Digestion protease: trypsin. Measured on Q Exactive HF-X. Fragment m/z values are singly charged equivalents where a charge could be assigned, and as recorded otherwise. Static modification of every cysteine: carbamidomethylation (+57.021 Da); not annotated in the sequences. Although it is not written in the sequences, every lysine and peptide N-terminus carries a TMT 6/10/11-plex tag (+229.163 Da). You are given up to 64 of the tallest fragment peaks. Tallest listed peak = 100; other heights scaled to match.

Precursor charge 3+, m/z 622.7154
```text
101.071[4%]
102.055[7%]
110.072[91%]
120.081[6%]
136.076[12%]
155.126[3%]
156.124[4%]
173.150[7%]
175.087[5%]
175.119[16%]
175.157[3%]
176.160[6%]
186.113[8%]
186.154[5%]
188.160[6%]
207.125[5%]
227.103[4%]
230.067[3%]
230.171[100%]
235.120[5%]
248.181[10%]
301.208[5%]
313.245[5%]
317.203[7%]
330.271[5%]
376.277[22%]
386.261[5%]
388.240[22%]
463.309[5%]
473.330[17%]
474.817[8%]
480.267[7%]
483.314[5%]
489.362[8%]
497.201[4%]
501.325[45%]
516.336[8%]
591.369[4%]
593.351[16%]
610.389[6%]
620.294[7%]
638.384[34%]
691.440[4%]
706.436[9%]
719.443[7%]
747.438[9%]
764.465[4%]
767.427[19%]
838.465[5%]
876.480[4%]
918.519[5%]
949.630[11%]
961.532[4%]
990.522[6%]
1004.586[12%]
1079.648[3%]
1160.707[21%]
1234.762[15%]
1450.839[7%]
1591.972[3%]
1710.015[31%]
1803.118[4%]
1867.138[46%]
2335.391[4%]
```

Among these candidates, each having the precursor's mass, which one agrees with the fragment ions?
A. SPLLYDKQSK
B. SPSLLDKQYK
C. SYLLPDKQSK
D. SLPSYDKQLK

Option C, SYLLPDKQSK. Per candidate, the matched b and y ions number 7 for A, 2 for B, 10 for C and 3 for D.

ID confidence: 0.99
Interpreted peaks: 230.171 (tag ion) | 376.277 (y1) | 1160.707 (y6) | 593.351 (b3) | 136.076 (imm Y) | 706.436 (b4) | 474.817 (y4 2+) | 480.267 (b2) | 317.203 (b1) | 918.519 (b6) | 463.309 (y2) | 591.369 (y3) | 101.071 (imm Q)